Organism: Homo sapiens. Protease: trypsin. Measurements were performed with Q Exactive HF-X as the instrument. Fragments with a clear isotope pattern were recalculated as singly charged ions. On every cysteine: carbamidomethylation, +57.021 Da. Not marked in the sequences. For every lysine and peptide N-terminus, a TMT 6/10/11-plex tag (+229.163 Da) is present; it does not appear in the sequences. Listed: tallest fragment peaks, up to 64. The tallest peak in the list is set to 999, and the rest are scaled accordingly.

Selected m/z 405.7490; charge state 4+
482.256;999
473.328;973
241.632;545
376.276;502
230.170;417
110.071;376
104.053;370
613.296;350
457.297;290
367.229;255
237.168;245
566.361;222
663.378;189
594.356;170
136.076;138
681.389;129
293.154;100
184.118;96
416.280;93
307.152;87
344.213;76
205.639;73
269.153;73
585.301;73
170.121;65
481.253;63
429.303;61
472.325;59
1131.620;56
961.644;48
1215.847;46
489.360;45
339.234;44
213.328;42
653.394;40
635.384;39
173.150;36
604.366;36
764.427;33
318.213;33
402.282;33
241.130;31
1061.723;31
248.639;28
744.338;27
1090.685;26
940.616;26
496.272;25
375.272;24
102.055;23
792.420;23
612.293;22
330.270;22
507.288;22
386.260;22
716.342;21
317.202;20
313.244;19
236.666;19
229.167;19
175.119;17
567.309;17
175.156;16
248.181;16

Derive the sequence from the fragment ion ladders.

The precursor at m/z 405.7490, charge 4+, has a neutral mass of 1618.967 Da.

Take water plus a proton (19.018) as the start and read the y series from the C-terminus:
y1 376.276: +357.258 = K(+229.16)
y2 489.360: +113.084 = L/I
y4 961.644: +472.284 = a gap that could be D + K(+229.16)
y5 1090.685: +129.041 = E
Difference between MH+ and the last y ion: 529.29 = a gap that could be H + Y, or N + W, after taking off the terminal +229.16

Reading the b ions from the N-terminus, with a proton (1.007) as the start:
b1 367.229: +366.222 = H with the terminal +229.16
b 1131.620: +764.391 = an unresolved gap
From the end of the b ladder to the whole peptide (MH+, less water): 470.34 = a gap that could be K(+229.16) + L/I

The complement of y 1090.685 lies 163.07 from b 367.229: Y

Combined: HYE[472.284]LK. These steps give only the mass of each gap. Leu and Ile weigh the same, so both are written L.

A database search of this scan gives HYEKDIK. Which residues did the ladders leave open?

K[TMT6plex]D weighs 472.285, for the gap of 472.284.
Its calculated mass is 1618.965 Da, and the precursor gives 1618.967.

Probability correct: 99%
Fragment assignments: 102.055: E immonium, 110.071: H immonium, 136.076: Y immonium, 184.118: b1++, 230.170: tag ion, 339.234: a1, 367.229: b1, 376.276: y1, 489.360: y2, 961.644: y4, 1090.685: y5, 1131.620: b5